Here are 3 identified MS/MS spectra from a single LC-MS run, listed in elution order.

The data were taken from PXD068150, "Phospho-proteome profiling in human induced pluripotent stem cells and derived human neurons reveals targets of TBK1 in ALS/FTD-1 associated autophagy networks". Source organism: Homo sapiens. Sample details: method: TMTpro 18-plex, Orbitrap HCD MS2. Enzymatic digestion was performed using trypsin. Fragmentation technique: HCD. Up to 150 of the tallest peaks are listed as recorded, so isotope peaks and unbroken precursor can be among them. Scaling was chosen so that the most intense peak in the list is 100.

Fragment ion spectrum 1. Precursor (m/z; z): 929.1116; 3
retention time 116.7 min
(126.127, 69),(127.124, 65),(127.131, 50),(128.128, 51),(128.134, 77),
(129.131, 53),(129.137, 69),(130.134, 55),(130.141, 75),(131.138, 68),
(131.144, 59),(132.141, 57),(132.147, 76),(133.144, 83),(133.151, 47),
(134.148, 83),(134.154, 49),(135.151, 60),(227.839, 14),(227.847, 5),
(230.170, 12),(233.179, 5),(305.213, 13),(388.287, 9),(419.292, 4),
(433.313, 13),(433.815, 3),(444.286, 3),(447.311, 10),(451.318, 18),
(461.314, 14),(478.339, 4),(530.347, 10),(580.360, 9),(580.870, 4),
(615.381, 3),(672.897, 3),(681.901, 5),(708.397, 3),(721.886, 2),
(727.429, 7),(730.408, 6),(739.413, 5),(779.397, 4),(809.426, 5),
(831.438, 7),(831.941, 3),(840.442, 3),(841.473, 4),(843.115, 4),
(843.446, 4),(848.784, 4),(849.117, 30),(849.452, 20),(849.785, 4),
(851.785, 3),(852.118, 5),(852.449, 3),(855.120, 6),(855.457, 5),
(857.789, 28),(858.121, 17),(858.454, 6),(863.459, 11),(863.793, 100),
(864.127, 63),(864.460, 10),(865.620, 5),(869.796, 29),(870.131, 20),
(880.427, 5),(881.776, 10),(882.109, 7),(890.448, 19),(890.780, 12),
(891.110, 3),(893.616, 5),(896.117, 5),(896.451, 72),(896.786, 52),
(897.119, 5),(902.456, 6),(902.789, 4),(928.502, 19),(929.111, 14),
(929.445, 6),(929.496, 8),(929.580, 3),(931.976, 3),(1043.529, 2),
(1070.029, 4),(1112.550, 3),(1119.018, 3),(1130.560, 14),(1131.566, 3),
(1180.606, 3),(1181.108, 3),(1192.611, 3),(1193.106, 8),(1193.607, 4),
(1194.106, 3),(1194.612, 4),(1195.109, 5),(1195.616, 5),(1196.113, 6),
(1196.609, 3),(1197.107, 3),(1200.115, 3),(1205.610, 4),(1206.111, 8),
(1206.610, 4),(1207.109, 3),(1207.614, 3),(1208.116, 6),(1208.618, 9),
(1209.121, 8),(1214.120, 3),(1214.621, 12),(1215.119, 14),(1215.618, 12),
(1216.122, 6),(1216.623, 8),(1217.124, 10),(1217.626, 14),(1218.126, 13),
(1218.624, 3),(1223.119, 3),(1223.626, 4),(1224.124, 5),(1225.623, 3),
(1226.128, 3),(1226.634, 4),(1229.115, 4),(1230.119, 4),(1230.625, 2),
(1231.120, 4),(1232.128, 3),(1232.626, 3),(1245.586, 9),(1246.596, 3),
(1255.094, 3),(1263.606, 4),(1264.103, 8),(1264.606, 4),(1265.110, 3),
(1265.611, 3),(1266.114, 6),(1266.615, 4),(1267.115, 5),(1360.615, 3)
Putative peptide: (+304.21)-RK(+304.21)PS(+79.97)TS(+79.97)DDSDSNFEK(+304.21) (strong, 95%)
Mods: a TMTpro tag on the N-terminus, a TMTpro tag on K2, phosphorylation on S4, phosphorylation on S6 and a TMTpro tag on K15; Theoretical neutral mass: 2784.3190 Da; Cleavages seen: 10 of 14; Precursor neutral mass: 2784.313 Da; Stretches of unproven order: P3-S6, D10-S11
Explained peaks:
  126.127 tag reporter
  127.124 tag reporter
  127.131 tag reporter
  128.128 tag reporter
  128.134 tag reporter
  129.131 tag reporter
  129.137 tag reporter
  130.134 tag reporter
  130.141 tag reporter
  131.138 tag reporter
  131.144 tag reporter
  132.141 tag reporter
  132.147 tag reporter
  133.144 tag reporter
  133.151 tag reporter
  134.148 tag reporter
  134.154 tag reporter
  135.151 tag reporter
  305.213 cleaved tag
  447.311 b2²⁺
  451.318 y1
  461.314 b1
  530.347 b4-H3PO4²⁺
  580.360 y2
  580.870 b5-H3PO4²⁺
  721.886 b7-H3PO4²⁺
  727.429 y3
  779.397 b8-H3PO4²⁺
  841.473 y4
  865.620 a2
  880.427 b10-H3PO4²⁺
  893.616 b2
  896.451 precursor-H3PO4³⁺
  896.786 precursor-H3PO4³⁺ iso1
  897.119 precursor-H3PO4³⁺ iso2
  929.111 precursor³⁺
  929.445 precursor³⁺ iso1
  1043.529 y6
  1112.550 y7-H2O
  1119.018 b14-H3PO4²⁺
  1130.560 y7
  1131.566 y7 iso1
  1245.586 y8
  1246.596 y8 iso1
  1360.615 y9

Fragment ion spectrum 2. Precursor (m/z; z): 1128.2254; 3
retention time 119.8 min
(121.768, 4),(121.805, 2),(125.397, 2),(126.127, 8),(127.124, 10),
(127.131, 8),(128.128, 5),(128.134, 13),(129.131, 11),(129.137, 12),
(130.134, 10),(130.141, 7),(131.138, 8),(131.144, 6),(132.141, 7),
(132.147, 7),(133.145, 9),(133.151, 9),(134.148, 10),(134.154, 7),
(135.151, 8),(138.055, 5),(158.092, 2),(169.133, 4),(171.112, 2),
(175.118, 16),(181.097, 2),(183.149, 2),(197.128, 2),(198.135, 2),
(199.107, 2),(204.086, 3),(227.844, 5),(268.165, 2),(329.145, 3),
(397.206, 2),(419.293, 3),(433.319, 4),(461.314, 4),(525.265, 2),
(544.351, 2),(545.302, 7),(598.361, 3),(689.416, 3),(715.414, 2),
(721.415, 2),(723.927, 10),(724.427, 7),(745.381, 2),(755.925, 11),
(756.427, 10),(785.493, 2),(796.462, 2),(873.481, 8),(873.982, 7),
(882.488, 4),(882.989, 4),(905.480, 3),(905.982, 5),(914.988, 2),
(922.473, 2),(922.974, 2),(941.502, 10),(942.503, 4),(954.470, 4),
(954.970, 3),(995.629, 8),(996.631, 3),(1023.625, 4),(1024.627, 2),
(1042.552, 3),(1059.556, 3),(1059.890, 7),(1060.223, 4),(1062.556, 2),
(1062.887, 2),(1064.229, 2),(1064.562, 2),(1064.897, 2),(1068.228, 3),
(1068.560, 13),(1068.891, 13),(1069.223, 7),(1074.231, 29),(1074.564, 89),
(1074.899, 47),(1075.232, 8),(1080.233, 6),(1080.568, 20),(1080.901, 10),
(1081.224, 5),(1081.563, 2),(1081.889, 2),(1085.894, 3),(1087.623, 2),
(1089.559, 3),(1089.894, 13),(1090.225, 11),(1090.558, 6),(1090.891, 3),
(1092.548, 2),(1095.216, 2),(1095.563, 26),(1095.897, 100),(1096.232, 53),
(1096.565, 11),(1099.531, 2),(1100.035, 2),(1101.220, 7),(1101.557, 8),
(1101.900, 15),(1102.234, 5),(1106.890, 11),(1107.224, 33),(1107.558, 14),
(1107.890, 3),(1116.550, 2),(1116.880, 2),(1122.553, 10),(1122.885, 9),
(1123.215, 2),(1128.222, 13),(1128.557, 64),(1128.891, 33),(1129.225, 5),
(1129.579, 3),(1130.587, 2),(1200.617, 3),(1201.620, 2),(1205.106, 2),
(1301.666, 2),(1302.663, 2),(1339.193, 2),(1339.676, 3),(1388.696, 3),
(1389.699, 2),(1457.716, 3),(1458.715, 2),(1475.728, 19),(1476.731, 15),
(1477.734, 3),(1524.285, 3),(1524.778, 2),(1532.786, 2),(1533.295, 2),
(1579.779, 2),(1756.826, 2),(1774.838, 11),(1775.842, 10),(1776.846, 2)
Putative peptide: (+304.21)-RM(+15.99)APTPIPTRS(+79.97)PSDSSTASTPVAEQIER (very strong, 98%)
Mods: a TMTpro tag on the N-terminus, oxidation on M2 and phosphorylation on S11; Theoretical neutral mass: 3381.6560 Da; Cleavages seen: 13 of 27; Precursor neutral mass: 3381.654 Da; Stretches of unproven order: M2-I7, P8-R10, P12-D14, A18-S19, P21-V22, A23-E24, Q25-E27
Explained peaks:
  126.127 tag reporter
  127.124 tag reporter
  127.131 tag reporter
  128.128 tag reporter
  128.134 tag reporter
  129.131 tag reporter
  129.137 tag reporter
  130.134 tag reporter
  130.141 tag reporter
  131.138 tag reporter
  131.144 tag reporter
  132.141 tag reporter
  132.147 tag reporter
  133.145 tag reporter
  133.151 tag reporter
  134.148 tag reporter
  134.154 tag reporter
  135.151 tag reporter
  158.092 y1-NH3
  175.118 y1
  268.165 PVA internal
  329.145 AEQ internal
  397.206 PVAE internal
  433.319 a1
  461.314 b1
  525.265 PVAEQ internal
  544.351 b2-CH4SO
  545.302 y4
  721.415 b10²⁺
  745.381 y6
  755.925 b11-H3PO4²⁺
  756.427 b11-H3PO4²⁺ iso1
  905.480 b14-H3PO4²⁺
  905.982 b14-H3PO4²⁺ iso1
  941.502 y8
  942.503 y8 iso1
  954.470 b14²⁺
  954.970 b14²⁺ iso1
  1023.625 b7-CH4SO
  1024.627 b7-CH4SO iso1
  1042.552 y9
  1087.623 b7
  1095.563 precursor-H3PO4³⁺
  1099.531 y21-H3PO4²⁺
  1100.035 y21-H3PO4²⁺ iso1
  1106.890 precursor-CH4SO³⁺
  1107.224 precursor-CH4SO³⁺ iso1
  1107.558 precursor-CH4SO³⁺ iso2
  1107.890 precursor-CH4SO³⁺ iso3
  1122.553 precursor-NH3³⁺
  1122.885 precursor-NH3³⁺ iso1
  1123.215 precursor-NH3³⁺ iso2
  1128.222 precursor³⁺
  1200.617 y11
  1201.620 y11 iso1
  1301.666 y12
  1302.663 y12 iso1
  1388.696 y13
  1389.699 y13 iso1
  1457.716 y14-H2O
  1458.715 y14-H2O iso1
  1475.728 y14
  1476.731 y14 iso1
  1477.734 y14 iso2
  1756.826 y17-H2O
  1774.838 y17
  1775.842 y17 iso1
  1776.846 y17 iso2

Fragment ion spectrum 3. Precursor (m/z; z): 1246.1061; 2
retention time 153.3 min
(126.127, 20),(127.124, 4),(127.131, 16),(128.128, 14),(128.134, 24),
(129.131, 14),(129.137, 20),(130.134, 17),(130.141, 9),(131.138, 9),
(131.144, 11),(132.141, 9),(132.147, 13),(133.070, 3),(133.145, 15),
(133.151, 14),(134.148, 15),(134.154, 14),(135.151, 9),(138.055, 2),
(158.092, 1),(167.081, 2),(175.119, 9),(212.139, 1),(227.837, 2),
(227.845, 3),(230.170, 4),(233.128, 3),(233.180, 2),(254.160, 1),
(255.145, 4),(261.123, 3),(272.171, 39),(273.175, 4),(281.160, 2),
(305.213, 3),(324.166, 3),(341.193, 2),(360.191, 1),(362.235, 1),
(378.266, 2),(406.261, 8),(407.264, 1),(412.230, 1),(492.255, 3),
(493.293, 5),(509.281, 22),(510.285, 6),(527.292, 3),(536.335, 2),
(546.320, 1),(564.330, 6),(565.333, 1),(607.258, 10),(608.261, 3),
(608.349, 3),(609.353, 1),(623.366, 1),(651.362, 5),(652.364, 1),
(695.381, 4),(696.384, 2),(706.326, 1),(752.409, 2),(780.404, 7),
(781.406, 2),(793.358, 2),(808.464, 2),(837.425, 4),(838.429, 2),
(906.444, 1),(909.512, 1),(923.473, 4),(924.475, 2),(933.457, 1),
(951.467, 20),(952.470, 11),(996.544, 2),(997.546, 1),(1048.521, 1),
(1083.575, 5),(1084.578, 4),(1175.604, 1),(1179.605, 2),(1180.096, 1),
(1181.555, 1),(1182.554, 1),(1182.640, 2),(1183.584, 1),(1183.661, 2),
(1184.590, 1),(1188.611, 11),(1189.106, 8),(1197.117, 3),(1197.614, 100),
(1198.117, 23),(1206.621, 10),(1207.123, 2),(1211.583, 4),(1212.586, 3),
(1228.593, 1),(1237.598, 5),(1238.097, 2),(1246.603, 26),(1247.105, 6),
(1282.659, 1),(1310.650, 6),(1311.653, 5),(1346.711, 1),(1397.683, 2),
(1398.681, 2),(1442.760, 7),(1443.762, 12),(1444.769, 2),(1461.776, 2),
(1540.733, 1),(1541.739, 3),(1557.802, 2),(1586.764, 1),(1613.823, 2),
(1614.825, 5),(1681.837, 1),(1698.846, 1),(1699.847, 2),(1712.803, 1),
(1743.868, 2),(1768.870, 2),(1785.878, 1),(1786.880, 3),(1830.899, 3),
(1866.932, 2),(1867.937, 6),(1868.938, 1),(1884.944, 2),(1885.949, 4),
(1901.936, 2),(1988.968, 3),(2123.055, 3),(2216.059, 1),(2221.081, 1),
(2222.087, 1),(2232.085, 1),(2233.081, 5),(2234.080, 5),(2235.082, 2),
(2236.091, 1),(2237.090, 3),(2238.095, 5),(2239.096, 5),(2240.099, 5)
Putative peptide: (+304.21)-TSASEGNPYVSSTLSVPAS(+79.97)PR (very strong, 99%)
Mods: a TMTpro tag on the N-terminus and phosphorylation on S19; Theoretical neutral mass: 2490.1964 Da; Cleavages seen: 17 of 20; Precursor neutral mass: 2490.198 Da; Stretches of unproven order: S12-T13, P17-S19
Explained peaks:
  126.127 tag reporter
  127.124 tag reporter
  127.131 tag reporter
  128.128 tag reporter
  128.134 tag reporter
  129.131 tag reporter
  129.137 tag reporter
  130.134 tag reporter
  130.141 tag reporter
  131.138 tag reporter
  131.144 tag reporter
  132.141 tag reporter
  132.147 tag reporter
  133.145 tag reporter
  133.151 tag reporter
  134.148 tag reporter
  134.154 tag reporter
  135.151 tag reporter
  158.092 y1-NH3
  175.119 y1
  233.128 PY-CO internal
  254.160 y2-H2O
  255.145 y2-NH3
  261.123 PY internal
  272.171 y2
  273.175 y2 iso1
  305.213 cleaved tag
  341.193 y3-H3PO4
  360.191 PYV internal
  378.266 a1
  406.261 b1
  407.264 b1 iso1
  412.230 y4-H3PO4
  493.293 b2
  509.281 y5-H3PO4
  510.285 y5-H3PO4 iso1
  536.335 a3
  546.320 b3-H2O
  564.330 b3
  565.333 b3 iso1
  607.258 y5
  608.261 y5 iso1
  608.349 y6-H3PO4
  609.353 y6-H3PO4 iso1
  623.366 a4
  651.362 b4
  652.364 b4 iso1
  695.381 y7-H3PO4
  696.384 y7-H3PO4 iso1
  706.326 y6
  752.409 a5
  780.404 b5
  781.406 b5 iso1
  793.358 y7
  808.464 y8-H3PO4
  837.425 b6
  838.429 b6 iso1
  906.444 y8
  909.512 y9-H3PO4
  923.473 a7
  924.475 a7 iso1
  933.457 b7-H2O
  951.467 b7
  952.470 b7 iso1
  996.544 y10-H3PO4
  997.546 y10-H3PO4 iso1
  1048.521 b8
  1083.575 y11-H3PO4
  1084.578 y11-H3PO4 iso1
  1181.555 y11
  1182.554 y11 iso1
  1182.640 y12-H3PO4
  1183.584 a9
  1184.590 a9 iso1
  1197.117 precursor-H3PO4²⁺
  1211.583 b9
  1212.586 b9 iso1
  1237.598 precursor-NH3²⁺
  1238.097 precursor-NH3²⁺ iso1
  1282.659 a10
  1310.650 b10
  1311.653 b10 iso1
  1397.683 b11
  1398.681 b11 iso1
  1442.760 y14-H3PO4
  1443.762 y14-H3PO4 iso1
  1444.769 y14-H3PO4 iso2
  1540.733 y14
  1613.823 y16-H3PO4
  1698.846 b14
  1785.878 b15
  1866.932 b16-H2O
  1884.944 b16